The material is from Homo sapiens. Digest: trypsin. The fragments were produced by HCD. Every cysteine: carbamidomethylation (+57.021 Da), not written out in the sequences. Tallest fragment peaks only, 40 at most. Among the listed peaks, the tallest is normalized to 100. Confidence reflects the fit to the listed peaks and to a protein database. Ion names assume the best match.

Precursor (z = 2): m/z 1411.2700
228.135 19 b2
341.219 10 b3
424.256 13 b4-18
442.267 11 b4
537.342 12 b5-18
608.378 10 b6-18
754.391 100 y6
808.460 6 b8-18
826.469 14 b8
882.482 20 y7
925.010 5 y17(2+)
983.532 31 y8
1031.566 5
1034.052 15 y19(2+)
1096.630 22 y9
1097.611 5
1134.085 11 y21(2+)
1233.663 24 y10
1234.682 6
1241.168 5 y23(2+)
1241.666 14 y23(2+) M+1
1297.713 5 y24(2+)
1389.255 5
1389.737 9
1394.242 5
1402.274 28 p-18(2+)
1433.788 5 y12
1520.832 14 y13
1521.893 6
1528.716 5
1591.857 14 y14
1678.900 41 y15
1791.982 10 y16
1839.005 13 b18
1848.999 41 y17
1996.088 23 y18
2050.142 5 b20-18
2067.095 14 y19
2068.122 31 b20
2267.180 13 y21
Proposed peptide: VQLTIAEAFGISASSLHLTKPTFFSR
P(correct): 0.99
Alternatives: none
PTMs: none
Explained intensity: 93%
Cleavages seen: 17 of 25
Protein's organism: Homo sapiens
Observed mass: 2820.525 Da
Order taken from the database: V1-Q2, A6-E7, S15-L16, P21-R26